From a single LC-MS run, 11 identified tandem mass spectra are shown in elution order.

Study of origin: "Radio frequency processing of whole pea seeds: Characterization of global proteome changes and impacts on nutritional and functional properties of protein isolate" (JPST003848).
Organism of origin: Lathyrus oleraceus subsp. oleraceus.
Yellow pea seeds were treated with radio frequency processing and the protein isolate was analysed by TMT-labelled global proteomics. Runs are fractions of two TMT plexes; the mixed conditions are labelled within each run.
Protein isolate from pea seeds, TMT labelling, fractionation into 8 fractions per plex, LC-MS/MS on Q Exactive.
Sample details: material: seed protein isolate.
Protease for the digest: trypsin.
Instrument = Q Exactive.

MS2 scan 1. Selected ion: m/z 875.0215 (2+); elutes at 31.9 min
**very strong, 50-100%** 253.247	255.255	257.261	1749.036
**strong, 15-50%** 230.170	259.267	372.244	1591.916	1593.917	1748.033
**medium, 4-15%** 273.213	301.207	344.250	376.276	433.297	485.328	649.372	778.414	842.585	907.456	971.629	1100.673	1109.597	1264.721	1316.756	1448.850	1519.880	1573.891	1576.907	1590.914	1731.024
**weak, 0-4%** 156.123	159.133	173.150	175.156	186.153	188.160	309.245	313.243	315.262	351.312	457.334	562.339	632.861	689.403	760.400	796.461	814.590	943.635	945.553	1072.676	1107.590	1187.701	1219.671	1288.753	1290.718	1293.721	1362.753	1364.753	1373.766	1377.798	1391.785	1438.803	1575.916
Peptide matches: {"(tmt)-AAIK(tmt)EESEGK(tmt)": "99%"}
Matched peaks: 376.276 [y1], 433.297 [y2], 562.339 [y3], 649.372 [y4], 778.414 [y5], 907.456 [y6], 1264.721 [y7], 632.861 [y7^2], 1377.798 [y8], 689.403 [y8^2], 301.207 [b1], 372.244 [b2], 485.328 [b3], 842.585 [b4], 971.629 [b5], 1100.673 [b6], 1187.701 [b7], 1316.756 [b8], 1373.766 [b9], 760.400 [y5-18], 273.213 [a1], 344.250 [a2], 457.334 [a3], 814.590 [a4], 943.635 [a5], 1072.676 [a6], 1288.753 [a8], 1749.036 [p], 230.170 [tag ion]

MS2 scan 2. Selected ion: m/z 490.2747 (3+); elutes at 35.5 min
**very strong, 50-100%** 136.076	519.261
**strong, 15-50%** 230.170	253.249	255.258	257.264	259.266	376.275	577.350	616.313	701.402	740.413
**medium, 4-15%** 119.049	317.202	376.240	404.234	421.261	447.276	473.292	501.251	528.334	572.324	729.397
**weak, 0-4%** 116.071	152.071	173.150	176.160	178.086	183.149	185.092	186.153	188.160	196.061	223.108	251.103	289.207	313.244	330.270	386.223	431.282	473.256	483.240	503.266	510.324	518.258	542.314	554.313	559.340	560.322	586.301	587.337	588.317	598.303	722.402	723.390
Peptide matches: {"(tmt)-SSDPIYSNK(tmt)": "99%"}
Matched peaks: 376.275 [y1], 577.350 [y3], 740.413 [y4], 317.202 [b1], 404.234 [b2], 519.261 [b3], 616.313 [b4], 729.397 [b5], 473.292 [y2-17], 559.340 [y3-18], 560.322 [y3-17], 722.402 [y4-18], 723.390 [y4-17], 386.223 [b2-18], 501.251 [b3-18], 598.303 [b4-18], 289.207 [a1], 376.240 [a2], 588.317 [a4], 701.402 [a5], 223.108 [YS-28 internal], 251.103 [YS internal], 136.076 [imm Y], 230.170 [tag ion]

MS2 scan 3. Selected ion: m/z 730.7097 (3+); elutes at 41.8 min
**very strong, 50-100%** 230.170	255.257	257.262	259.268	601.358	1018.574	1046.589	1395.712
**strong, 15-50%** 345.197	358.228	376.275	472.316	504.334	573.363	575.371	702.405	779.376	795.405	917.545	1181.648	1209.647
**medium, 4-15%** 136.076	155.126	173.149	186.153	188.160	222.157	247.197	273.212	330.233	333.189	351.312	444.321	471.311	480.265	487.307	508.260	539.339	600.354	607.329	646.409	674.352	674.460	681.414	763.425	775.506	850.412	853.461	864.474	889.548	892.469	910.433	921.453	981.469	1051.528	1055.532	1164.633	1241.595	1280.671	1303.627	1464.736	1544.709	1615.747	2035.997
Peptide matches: {"[+229.1629]-DK[+229.1629]TNEYADC[+45.9877]AAQK[+229.1629]": "90%"}
Matched peaks: 376.275 [y1], 504.334 [y2], 575.371 [y3], 646.409 [y4], 795.405 [y5], 910.433 [y6], 981.469 [y7], 345.197 [b1], 917.545 [b4], 1046.589 [b5], 1209.647 [b6], 1395.712 [b8], 1544.709 [b9], 1615.747 [b10], 487.307 [y2-17], 674.460 [a2], 775.506 [a3], 889.548 [a4], 1181.648 [a6], 136.076 [imm Y], 230.170 [tag ion]

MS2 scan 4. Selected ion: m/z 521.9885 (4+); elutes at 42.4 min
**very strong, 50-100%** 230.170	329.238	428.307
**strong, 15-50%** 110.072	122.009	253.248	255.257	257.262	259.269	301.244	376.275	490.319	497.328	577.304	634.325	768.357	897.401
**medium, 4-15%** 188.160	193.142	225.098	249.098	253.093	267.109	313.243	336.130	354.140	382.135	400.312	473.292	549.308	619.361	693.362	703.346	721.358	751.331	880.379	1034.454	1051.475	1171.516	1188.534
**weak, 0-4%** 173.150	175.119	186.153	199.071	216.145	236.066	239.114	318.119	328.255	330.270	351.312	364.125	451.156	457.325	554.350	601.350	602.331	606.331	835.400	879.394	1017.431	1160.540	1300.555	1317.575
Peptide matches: {"[+229.1629]-VVC[+45.9877]GSNTDHEC[+45.9877]ENK[+229.1629]": "90%"}
Matched peaks: 376.275 [y1], 490.319 [y2], 619.361 [y3], 768.357 [y4], 897.401 [y5], 1034.454 [y6], 329.238 [b1], 428.307 [b2], 577.304 [b3], 634.325 [b4], 721.358 [b5], 835.400 [b6], 1051.475 [b8], 1188.534 [b9], 1317.575 [b10], 473.292 [y2-17], 601.350 [y3-18], 602.331 [y3-17], 751.331 [y4-17], 879.394 [y5-18], 880.379 [y5-17], 1017.431 [y6-17], 703.346 [b5-18], 1171.516 [b9-17], 1300.555 [b10-17], 301.244 [a1], 400.312 [a2], 549.308 [a3], 606.331 [a4], 693.362 [a5], 1160.540 [a9], 225.098 [DH-28 internal], 239.114 [HE-28 internal], 249.098 [HE-18 internal], 253.093 [DH internal], 267.109 [HE internal], 336.130 [TDH-18 internal], 354.140 [TDH internal], 364.125 [DHE-18 internal], 382.135 [DHE internal], 110.072 [imm H], 230.170 [tag ion]

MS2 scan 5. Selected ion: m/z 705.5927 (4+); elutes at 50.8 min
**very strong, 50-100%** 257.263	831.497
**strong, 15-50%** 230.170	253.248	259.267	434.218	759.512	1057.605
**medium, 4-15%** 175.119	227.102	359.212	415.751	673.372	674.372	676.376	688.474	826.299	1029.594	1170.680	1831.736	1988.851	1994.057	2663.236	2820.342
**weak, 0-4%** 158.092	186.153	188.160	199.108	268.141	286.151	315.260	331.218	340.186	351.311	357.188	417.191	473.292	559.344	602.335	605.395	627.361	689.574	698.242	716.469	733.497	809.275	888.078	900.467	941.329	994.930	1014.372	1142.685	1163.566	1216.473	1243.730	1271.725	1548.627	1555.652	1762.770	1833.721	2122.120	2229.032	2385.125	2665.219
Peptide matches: {"[+229.1629]-EK[+229.1629]DPELTTC[+45.9877]K[+229.1629]DQC[+45.9877]DMQR": "90%"}
Matched peaks: 175.119 [y1], 434.218 [y3], 698.242 [y5], 826.299 [y6], 941.329 [y7], 1548.627 [y10], 1762.770 [y12], 1988.851 [y14], 994.930 [y14^2], 359.212 [b1], 716.469 [b2], 831.497 [b3], 1057.605 [b5], 1170.680 [b6], 1271.725 [b7], 1994.057 [b11], 2122.120 [b12], 158.092 [y1-17], 286.151 [y2-17], 417.191 [y3-17], 809.275 [y6-17], 627.361 [b7-18^2], 331.218 [a1], 688.474 [a2], 1029.594 [a5], 1142.685 [a6], 1243.730 [a7], 199.108 [PE-28 internal], 227.102 [PE internal], 340.186 [PEL internal], 473.292 [K[+229.1629]D internal], 230.170 [tag ion]

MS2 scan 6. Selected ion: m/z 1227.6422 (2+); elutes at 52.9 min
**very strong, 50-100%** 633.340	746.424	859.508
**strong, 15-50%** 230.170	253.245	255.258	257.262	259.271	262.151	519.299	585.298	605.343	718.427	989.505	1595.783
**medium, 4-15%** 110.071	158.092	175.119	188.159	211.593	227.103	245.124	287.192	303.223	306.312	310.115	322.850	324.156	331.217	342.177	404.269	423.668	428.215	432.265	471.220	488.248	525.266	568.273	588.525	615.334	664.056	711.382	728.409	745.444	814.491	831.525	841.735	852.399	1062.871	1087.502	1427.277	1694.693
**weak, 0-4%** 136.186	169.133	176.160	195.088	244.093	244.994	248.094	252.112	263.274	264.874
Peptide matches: {"(tmt)-TTSNLLPVTGHDQYLPPESR": "99%"}
Matched peaks: 175.119 [y1], 262.151 [y2], 488.248 [y4], 585.298 [y5], 989.505 [y8], 1595.783 [y14], 331.217 [b1], 432.265 [b2], 519.299 [b3], 633.340 [b4], 746.424 [b5], 859.508 [b6], 158.092 [y1-17], 245.124 [y2-17], 471.220 [y4-17], 568.273 [y5-17], 1087.502 [y9-17], 615.334 [b4-18], 728.409 [b5-18], 303.223 [a1], 404.269 [a2], 605.343 [a4], 718.427 [a5], 195.088 [GH internal], 227.103 [PE internal], 244.093 [DQ internal], 310.115 [GHD internal], 324.156 [PPE internal], 110.071 [imm H], 230.170 [tag ion]

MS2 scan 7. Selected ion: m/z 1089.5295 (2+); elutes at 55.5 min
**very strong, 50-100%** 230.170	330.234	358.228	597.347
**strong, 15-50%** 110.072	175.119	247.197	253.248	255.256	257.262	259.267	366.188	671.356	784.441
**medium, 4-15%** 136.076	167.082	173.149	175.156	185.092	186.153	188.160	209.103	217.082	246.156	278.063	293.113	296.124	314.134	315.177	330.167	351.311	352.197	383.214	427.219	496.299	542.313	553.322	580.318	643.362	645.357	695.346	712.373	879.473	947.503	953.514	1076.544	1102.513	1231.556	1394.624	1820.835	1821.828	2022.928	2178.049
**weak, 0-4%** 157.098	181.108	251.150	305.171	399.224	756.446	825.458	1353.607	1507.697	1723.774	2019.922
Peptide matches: {"[+229.1629]-QPSELYEC[+45.9877]QLDTIHAR": "90%"}
Matched peaks: 175.119 [y1], 246.156 [y2], 383.214 [y3], 496.299 [y4], 597.347 [y5], 712.373 [y6], 825.458 [y7], 953.514 [y8], 1102.513 [y9], 1231.556 [y10], 1394.624 [y11], 1507.697 [y12], 1723.774 [y14], 1820.835 [y15], 358.228 [b1], 542.313 [b3], 671.356 [b4], 784.441 [b5], 947.503 [b6], 1076.544 [b7], 1353.607 [b9], 366.188 [y3-17], 580.318 [y5-17], 695.346 [y6-17], 330.234 [a1], 643.362 [a4], 756.446 [a5], 2178.049 [p], 157.098 [PS-28 internal], 167.082 [PS-18 internal], 181.108 [HA-28 internal], 185.092 [PS internal], 209.103 [HA internal], 217.082 [SE internal], 251.150 [IH internal], 278.063 [C[+45.9877]Q internal], 293.113 [YE internal], 296.124 [PSE-18 internal], 314.134 [PSE internal], 330.167 [SEL internal], 352.197 [TIH internal], 427.219 [PSEL internal], 110.072 [imm H], 136.076 [imm Y], 230.170 [tag ion], 1821.828 [y15 iso1]

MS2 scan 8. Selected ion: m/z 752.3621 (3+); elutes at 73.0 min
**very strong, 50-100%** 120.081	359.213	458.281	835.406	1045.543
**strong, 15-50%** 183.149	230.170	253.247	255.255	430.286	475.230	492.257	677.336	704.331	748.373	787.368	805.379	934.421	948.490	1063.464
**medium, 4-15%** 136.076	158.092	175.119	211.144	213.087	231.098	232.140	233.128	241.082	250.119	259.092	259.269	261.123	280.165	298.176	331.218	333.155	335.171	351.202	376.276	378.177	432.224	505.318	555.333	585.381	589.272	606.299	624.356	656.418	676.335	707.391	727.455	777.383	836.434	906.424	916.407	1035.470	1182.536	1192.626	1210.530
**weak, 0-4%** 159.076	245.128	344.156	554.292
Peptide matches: {"[+229.1629]-EVPC[+45.9877]TEEFPLSAANPYGR": "90%"}
Matched peaks: 175.119 [y1], 232.140 [y2], 492.257 [y4], 606.299 [y5], 677.336 [y6], 748.373 [y7], 835.406 [y8], 948.490 [y9], 1045.543 [y10], 359.213 [b1], 458.281 [b2], 555.333 [b3], 704.331 [b4], 805.379 [b5], 934.421 [b6], 1063.464 [b7], 1210.530 [b8], 158.092 [y1-17], 378.177 [y3-17], 475.230 [y4-17], 589.272 [y5-17], 787.368 [b5-18], 916.407 [b6-18], 331.218 [a1], 430.286 [a2], 676.335 [a4], 777.383 [a5], 906.424 [a6], 1035.470 [a7], 1182.536 [a8], 159.076 [SA internal], 183.149 [PL-28 internal], 211.144 [PL internal], 213.087 [TE-18 internal], 231.098 [TE internal], 233.128 [PY-28 internal], 241.082 [EE-18 internal], 245.128 [FP internal], 259.092 [EE internal], 261.123 [PY internal], 280.165 [PLS-18 internal], 298.176 [PLS internal], 344.156 [SAAN internal], 554.292 [PLSAAN internal], 120.081 [imm F], 136.076 [imm Y], 230.170 [tag ion]

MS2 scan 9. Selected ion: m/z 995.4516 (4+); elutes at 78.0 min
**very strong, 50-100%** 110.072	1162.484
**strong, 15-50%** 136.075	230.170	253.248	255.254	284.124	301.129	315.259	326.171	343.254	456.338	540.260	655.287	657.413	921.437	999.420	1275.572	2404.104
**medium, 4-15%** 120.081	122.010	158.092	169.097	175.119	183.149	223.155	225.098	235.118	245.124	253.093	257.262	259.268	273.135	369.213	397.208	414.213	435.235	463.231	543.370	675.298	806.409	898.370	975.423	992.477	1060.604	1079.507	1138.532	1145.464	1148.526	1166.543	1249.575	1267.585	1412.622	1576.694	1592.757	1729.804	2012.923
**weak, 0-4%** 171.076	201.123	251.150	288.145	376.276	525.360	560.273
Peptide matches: {"[+229.1629]-IISNC[+45.9877]DASSTPLDHPADLYDYHIYTGADDMFSR": "90%"}
Matched peaks: 175.119 [y1], 540.260 [y4], 655.287 [y5], 898.370 [y8], 999.420 [y9], 1162.484 [y10], 1275.572 [y11], 1412.622 [y12], 343.254 [b1], 456.338 [b2], 543.370 [b3], 657.413 [b4], 806.409 [b5], 921.437 [b6], 992.477 [b7], 1079.507 [b8], 1166.543 [b9], 1267.585 [b10], 1592.757 [b13], 1729.804 [b14], 2012.923 [b17], 2404.104 [b20], 158.092 [y1-17], 245.124 [y2-17], 1145.464 [y10-17], 975.423 [y16-17^2], 525.360 [b3-18], 1148.526 [b9-18], 1249.575 [b10-18], 315.259 [a1], 169.097 [PA internal], 201.123 [IS internal], 223.155 [HI-28 internal], 225.098 [DH-28 internal], 235.118 [HP internal], 251.150 [HI internal], 253.093 [DH internal], 273.135 [YH-28 internal], 284.124 [PAD internal], 301.129 [YH internal], 326.171 [PLD internal], 397.208 [PADL internal], 414.213 [YHI internal], 463.231 [PLDH internal], 560.273 [PADLY internal], 675.298 [PADLYD internal], 110.072 [imm H], 120.081 [imm F], 136.075 [imm Y], 230.170 [tag ion]

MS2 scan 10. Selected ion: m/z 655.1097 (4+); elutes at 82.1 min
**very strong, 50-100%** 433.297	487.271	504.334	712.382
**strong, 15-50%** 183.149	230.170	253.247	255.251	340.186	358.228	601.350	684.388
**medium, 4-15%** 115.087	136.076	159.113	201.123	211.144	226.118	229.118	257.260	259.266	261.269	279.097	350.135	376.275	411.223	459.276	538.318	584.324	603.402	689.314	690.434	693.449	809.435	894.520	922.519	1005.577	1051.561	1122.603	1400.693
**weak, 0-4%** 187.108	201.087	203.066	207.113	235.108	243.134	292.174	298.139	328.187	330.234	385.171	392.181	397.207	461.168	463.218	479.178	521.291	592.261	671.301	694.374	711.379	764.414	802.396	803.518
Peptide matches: {"(tmt)-QEPQPLEAYDLVSDLSVAGK(tmt)": "99%"}
Matched peaks: 376.275 [y1], 433.297 [y2], 504.334 [y3], 603.402 [y4], 690.434 [y5], 803.518 [y6], 1005.577 [y8], 358.228 [b1], 487.271 [b2], 584.324 [b3], 712.382 [b4], 809.435 [b5], 922.519 [b6], 1051.561 [b7], 1122.603 [b8], 1400.693 [b10], 694.374 [b4-18], 330.234 [a1], 459.276 [a2], 684.388 [a4], 894.520 [a6], 159.113 [VS-28 internal], 183.149 [PL-28 internal], 187.108 [VS internal], 201.087 [EA internal], 201.123 [LS internal], 203.066 [SD internal], 207.113 [AY-28 internal], 211.144 [PL internal], 226.118 [PQ internal], 229.118 [DL internal], 235.108 [AY internal], 243.134 [LE internal], 279.097 [YD internal], 328.187 [DLV internal], 340.186 [PLE internal], 350.135 [AYD internal], 392.181 [YDL internal], 411.223 [PLEA internal], 463.218 [AYDL internal], 479.178 [EAYD internal], 689.314 [PLEAYD internal], 136.076 [imm Y], 230.170 [tag ion]

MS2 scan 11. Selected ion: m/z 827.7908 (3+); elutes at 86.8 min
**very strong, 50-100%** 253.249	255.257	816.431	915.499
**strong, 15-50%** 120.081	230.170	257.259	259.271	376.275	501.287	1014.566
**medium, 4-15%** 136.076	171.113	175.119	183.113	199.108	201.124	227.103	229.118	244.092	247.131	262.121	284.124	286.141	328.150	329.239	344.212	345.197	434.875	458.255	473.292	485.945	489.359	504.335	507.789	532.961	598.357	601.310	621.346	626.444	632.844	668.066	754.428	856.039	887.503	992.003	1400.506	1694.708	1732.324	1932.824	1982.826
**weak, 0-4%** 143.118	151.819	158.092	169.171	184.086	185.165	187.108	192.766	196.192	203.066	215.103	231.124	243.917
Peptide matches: {"(tmt)-DGVLSDVVLGLDSVESYQK(tmt)": "90%"}
Matched peaks: 376.275 [y1], 504.335 [y2], 754.428 [y4], 345.197 [b1], 501.287 [b3], 816.431 [b6], 915.499 [b7], 1014.566 [b8], 473.292 [a3], 887.503 [a7], 286.141 [GLD internal], 136.076 [imm Y], 230.170 [tag ion]